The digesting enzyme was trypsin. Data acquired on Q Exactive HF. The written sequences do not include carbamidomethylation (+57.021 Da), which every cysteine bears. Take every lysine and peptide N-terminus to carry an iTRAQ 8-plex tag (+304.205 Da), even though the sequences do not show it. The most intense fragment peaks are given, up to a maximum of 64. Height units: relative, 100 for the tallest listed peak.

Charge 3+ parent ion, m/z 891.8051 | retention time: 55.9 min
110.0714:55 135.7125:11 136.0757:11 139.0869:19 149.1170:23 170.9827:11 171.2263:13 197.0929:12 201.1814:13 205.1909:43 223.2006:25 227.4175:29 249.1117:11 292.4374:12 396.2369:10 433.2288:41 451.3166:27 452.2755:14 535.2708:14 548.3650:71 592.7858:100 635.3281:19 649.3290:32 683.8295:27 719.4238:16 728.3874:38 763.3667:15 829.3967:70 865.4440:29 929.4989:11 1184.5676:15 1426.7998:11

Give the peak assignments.
  451.3166 y1 +K
  548.3650 y2 +P
  719.4238 y4 +GN
  452.2755 b1 +F
  728.3874 b3 +FE
  865.4440 b4 +H
  433.2288 b4++
  535.2708 b6++ +FG
  1184.5676 b7 +D
  592.7858 b7++
  649.3290 b8++ +L
  829.3967 b12++
  683.8295 b9-H2O++
  110.0714 Imm-H

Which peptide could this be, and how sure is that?
FFEHFGDLSSADAILGNPK
ID confidence: firm

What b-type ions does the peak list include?
b1, b3, b4, b6, b7, b8 and b12.

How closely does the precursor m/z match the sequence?
theoretical_mz=891.8093; error=-4.7 ppm.

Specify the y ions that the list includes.
y1, y2 and y4.

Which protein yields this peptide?
Hemoglobin fetal subunit beta (P02082), residues 40 to 58 (not unique: other genes encoding it, 4).